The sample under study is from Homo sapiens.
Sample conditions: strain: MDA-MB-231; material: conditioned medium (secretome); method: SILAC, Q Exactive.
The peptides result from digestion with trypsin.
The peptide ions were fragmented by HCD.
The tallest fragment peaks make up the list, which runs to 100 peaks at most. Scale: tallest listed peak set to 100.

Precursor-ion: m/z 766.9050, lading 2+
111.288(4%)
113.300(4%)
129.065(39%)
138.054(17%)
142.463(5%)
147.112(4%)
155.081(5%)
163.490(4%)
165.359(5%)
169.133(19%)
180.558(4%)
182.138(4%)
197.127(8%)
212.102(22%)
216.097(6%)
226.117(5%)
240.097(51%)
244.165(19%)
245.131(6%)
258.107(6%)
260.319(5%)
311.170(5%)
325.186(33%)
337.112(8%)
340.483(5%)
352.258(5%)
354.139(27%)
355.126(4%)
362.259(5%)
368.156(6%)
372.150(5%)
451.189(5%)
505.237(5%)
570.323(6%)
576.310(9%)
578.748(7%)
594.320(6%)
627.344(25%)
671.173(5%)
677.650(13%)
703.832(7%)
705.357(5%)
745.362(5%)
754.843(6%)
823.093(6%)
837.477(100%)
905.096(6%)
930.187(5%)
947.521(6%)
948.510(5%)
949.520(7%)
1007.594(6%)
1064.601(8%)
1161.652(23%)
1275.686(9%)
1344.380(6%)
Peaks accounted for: 147.112: y1 +K, 244.165: y2 +P, 570.323: y5 +PQT, 627.344: y6 +G, 837.477: y8 +PI, 1064.601: y10 +VQ, 1161.652: y11 +P, 1275.686: y12 +N, 258.107: b2 +(+42.01)-SQ, 372.150: b3 +N, 947.521: y9-H2O, 948.510: y9-NH3, 240.097: b2-H2O, 354.139: b3-H2O, 355.126: b3-NH3, 451.189: b4-H2O, 155.081: int GP, 169.133: int PV-CO, 197.127: int PV, 212.102: int NP, 226.117: int QP, 311.170: int NPV, 325.186: int PVQ, 594.320: int PIGPQT
Top candidate: (+42.01)-SQNPVQPIGPQTPK (confidence 0.99)
Chemical formula: C67H109N19O22 | Mass error: -2.6 ppm | Explained intensity: 64% | Bonds covered: 8 of 13 | Organism: Homo sapiens | Order not shown by the fragments: S1-Q2, V5-Q6, P7-I8, P10-T12